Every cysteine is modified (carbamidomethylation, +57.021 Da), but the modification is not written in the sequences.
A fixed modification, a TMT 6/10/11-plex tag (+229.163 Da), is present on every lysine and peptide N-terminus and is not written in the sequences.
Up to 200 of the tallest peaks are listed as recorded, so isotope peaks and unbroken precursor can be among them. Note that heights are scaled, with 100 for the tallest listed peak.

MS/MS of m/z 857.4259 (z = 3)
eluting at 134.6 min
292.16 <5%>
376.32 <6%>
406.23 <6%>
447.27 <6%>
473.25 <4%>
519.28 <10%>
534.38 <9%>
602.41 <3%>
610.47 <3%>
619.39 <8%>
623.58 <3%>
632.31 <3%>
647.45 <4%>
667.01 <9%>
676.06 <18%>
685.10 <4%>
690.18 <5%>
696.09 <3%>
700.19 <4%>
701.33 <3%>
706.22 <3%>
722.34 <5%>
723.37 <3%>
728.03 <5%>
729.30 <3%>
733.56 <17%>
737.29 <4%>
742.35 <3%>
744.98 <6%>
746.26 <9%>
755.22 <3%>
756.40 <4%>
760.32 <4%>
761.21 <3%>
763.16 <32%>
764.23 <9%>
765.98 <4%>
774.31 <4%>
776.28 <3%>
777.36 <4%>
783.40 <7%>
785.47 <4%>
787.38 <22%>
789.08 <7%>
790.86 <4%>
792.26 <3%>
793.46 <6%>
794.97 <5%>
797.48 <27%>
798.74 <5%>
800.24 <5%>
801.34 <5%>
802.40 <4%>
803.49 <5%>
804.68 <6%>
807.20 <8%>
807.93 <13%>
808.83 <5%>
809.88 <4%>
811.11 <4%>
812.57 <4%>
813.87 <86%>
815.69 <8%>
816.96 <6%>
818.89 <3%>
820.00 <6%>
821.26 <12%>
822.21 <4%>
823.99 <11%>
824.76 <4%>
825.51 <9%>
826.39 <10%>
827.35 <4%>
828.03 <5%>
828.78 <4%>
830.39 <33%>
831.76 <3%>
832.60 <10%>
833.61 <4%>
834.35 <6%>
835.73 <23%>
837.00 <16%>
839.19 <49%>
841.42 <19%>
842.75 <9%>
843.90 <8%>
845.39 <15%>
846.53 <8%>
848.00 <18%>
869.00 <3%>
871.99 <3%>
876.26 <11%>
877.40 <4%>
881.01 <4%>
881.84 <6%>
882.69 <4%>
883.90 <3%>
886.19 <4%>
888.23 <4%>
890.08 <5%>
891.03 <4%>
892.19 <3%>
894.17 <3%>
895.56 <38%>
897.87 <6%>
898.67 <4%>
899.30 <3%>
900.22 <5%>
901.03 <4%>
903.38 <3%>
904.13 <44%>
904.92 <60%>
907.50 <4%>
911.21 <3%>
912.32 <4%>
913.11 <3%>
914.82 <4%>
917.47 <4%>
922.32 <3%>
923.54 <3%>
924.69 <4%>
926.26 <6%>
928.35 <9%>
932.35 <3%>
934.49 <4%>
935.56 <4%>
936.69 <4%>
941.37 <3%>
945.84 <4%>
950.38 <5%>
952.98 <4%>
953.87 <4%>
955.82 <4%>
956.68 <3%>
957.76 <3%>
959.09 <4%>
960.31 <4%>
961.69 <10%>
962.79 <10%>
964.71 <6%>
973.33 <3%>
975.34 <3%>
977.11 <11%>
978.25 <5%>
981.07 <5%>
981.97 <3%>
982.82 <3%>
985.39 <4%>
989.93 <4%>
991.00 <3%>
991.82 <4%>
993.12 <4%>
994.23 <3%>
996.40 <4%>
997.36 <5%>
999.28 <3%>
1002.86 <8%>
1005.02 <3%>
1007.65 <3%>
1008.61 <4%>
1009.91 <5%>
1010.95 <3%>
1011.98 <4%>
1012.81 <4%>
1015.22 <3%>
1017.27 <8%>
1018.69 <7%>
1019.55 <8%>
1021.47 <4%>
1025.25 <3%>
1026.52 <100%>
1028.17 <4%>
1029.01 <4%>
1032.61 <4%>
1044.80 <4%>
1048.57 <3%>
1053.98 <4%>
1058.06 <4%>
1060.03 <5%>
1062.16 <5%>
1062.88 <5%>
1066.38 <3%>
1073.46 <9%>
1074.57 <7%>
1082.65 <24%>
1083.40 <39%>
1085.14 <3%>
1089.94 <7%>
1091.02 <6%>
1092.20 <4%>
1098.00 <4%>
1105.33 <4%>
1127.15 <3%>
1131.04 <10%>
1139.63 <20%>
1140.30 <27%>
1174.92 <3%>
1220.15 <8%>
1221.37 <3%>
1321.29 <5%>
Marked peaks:
m/z 292.16: y2
m/z 406.23: y3
m/z 519.28: y4
m/z 619.39: b9++
m/z 667.01: b10-H2O++
m/z 676.06: b10++
m/z 733.56: b11++
m/z 746.26: y6-NH3
m/z 763.16: y6
m/z 764.23: y6 isotope
m/z 797.48: b12++
m/z 839.19: b13-H2O++
m/z 841.42: y14-H2O++
m/z 848.00: b13++
m/z 876.26: y7
m/z 877.40: y7 isotope
m/z 895.56: b14-H2O++
m/z 904.92: b14++
m/z 1008.61: b7
m/z 1026.52: b16++
m/z 1083.40: b17++
m/z 1131.04: b18-H2O++
m/z 1140.30: b18++
Top hit: EENVGLHQTLDQTLN[+0.9840]ELNCI - 80%; EENVGLHQTLDQTLNELN[+0.9840]CI - 5%
The doubt is over which residue is modified.
Species: Homo sapiens

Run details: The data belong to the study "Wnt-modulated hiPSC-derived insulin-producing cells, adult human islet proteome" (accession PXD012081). This one is from Homo sapiens. Proteins were proteolysed with trypsin. The measurements used Orbitrap Fusion as the mass spectrometer and CID for fragmentation. Fragment masses are of low resolution, good to about 0.5 m/z.